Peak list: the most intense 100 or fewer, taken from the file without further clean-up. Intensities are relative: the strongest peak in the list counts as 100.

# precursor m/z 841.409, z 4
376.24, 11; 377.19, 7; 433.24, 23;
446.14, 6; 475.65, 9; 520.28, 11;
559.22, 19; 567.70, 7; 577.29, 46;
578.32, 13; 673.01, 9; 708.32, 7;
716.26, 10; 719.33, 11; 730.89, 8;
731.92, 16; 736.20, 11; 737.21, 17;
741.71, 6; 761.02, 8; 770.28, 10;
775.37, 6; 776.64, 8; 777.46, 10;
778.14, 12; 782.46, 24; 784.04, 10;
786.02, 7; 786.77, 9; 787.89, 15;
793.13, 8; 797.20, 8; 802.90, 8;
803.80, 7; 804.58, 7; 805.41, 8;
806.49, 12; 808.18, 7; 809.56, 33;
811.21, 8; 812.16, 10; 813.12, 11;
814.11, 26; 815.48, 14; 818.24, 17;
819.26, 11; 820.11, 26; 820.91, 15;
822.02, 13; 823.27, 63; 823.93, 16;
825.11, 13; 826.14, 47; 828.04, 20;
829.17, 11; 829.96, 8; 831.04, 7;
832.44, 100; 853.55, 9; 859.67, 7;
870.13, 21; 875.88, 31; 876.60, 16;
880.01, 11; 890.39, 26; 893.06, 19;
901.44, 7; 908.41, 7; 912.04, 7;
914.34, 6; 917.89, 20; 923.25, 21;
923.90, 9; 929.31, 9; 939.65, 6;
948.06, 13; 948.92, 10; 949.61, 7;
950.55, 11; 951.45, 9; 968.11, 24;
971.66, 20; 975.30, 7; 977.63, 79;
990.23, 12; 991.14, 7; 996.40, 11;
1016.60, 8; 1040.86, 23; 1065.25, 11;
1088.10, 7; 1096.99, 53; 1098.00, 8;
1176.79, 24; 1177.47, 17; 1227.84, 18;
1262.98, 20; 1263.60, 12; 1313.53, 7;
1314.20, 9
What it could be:
1. (tmt)-SVLTMEPVSFENEHSYLC(cam)TATC(cam)GSGK(tmt) | 99%
Mods: a TMT 6/10/11-plex tag on the N-terminus, carbamidomethylation on C18, carbamidomethylation on C22 and a TMT 6/10/11-plex tag on K26
Molecular formula: C138[13C]8H230N34[15N]2O48S3
Monoisotopic mass: 3361.6034 Da
Explained intensity: 16%
Cleavages seen: 8 of 25
Order not shown by the fragments: S1-E6, P7-L17, C18-A20
Labelled peaks:
y1	376.24
y2	433.24
y3	520.28
y4	577.29
y5	737.21
b6	890.39
b17^2+	1096.99
b20^2+	1262.98
b21^2+	1313.53
y5-18	719.33
b17-18^2+	1088.10
y4 iso1	578.32

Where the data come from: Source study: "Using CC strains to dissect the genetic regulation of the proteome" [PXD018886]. This one is from Mus musculus. Recorded for this sample: material: liver; strain: Collaborative Cross inbred strains (mixed); mixed: 10 Collaborative Cross mice of both sexes plus pooled reference channel. Protease used: trypsin. Acquired on Orbitrap Fusion Lumos with CID. Fragment tolerance: 0.5 m/z.